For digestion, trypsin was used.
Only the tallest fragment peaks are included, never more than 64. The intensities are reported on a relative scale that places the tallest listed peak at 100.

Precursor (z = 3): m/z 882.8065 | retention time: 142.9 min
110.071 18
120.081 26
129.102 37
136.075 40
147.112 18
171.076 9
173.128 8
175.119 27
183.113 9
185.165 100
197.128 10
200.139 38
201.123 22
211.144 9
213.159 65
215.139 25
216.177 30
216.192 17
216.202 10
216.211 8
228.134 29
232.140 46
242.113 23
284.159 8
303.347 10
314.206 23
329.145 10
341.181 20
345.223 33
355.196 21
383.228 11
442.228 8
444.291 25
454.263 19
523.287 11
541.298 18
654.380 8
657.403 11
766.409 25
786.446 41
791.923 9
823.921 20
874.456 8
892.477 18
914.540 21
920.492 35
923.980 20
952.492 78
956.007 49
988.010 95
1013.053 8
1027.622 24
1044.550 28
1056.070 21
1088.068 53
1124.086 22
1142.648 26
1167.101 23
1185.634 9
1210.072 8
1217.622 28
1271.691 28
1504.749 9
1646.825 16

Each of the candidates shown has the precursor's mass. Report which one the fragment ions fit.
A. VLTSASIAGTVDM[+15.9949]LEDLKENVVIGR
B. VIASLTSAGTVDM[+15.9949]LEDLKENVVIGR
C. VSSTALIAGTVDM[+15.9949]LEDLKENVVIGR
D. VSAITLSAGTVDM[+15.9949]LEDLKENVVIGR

The answer is A. Ion types: b and y; matched: 23 for A, 19 for B, 18 for C and 18 for D.

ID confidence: near certain, 99%
Fragment annotation:
173.128: SI-CO internal
175.119: y(1)
183.113: SI-H2O internal
185.165: a(2)
197.128: LT-H2O internal
201.123: SI internal
213.159: b(2)
215.139: LT internal
232.140: y(2)
314.206: b(3)
345.223: y(3)
383.228: b(4)-H2O
442.228: ENVV internal
444.291: y(4)
454.263: b(5)-H2O
541.298: b(6)-H2O
654.380: b(7)-H2O
657.403: y(6)
766.409: y(13)^2
786.446: y(7)
791.923: y(14)-CH4SO^2
823.921: y(14)^2
914.540: y(8)
920.492: y(17)-CH4SO^2
923.980: y(16)^2
952.492: y(17)^2
956.007: y(18)-CH4SO^2
988.010: y(18)^2
1027.622: y(9)
1044.550: y(19)^2
1056.070: y(20)-CH4SO^2
1088.068: y(20)^2
1142.648: y(10)
1167.101: y(22)^2
1217.622: y(23)^2
1271.691: y(11)
1504.749: b(15)
1646.825: y(14)